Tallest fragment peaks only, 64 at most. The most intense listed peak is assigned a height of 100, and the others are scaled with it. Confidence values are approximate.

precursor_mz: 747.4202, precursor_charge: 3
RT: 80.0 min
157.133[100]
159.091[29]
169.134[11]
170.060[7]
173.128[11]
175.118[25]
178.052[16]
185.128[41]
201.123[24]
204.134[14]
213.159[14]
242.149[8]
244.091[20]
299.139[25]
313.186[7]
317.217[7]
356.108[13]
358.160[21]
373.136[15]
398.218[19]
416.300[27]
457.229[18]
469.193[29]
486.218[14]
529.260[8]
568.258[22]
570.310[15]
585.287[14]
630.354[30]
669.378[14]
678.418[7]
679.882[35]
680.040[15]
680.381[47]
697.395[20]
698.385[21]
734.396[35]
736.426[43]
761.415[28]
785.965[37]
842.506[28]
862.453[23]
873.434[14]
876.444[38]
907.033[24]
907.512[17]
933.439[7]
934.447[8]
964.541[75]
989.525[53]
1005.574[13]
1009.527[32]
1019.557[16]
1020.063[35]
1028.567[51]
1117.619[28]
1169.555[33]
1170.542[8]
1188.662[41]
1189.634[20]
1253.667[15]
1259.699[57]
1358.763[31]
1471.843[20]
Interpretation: ALQDQ[Deamidated]LVLVAAKLDTEDKLR
P(correct): 0.99
Mods: deamidation on Q5; Molecular formula: C98H170N26O33; Monoisotopic mass: 2239.2424 Da; Explained intensity: 65%; Cleavages seen: 15 of 19; Source protein: Angiotensinogen (AGT, P01019); Neutral mass: 2239.239 Da
Ions assigned: 157.133 a2; 964.541 y17²⁺; 1259.699 y11; 989.525 y8; 1028.567 y18²⁺; 680.381 y12²⁺+i; 736.426 y13²⁺; 1188.662 y10; 185.128 b2; 876.444 y7; 785.965 y14²⁺; 679.882 y12²⁺; 1020.063 y18-NH3²⁺; 1358.763 y12; 630.354 y11²⁺; 842.506 y15²⁺; 1117.619 y9; 761.415 y6; 416.300 y3; 175.118 y1; 907.033 y16²⁺; 358.160 internal DQ[Deamidated]L; 1471.843 y13; 244.091 internal QD; 457.229 internal DQ[Deamidated]LV; 1019.557 y18-H2O²⁺; 373.136 internal QDQ[Deamidated]; 213.159 internal LV; 486.218 internal LQDQ[Deamidated]; 242.149 internal LQ; 313.186 b3

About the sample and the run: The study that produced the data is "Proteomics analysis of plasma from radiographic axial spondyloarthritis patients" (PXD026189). The analysed material came from Homo sapiens. Experimental condition: material: depleted plasma; treatment: adalimumab; clinical group: axial spondyloarthritis, responder. Protease used: trypsin. Run on Q Exactive HF.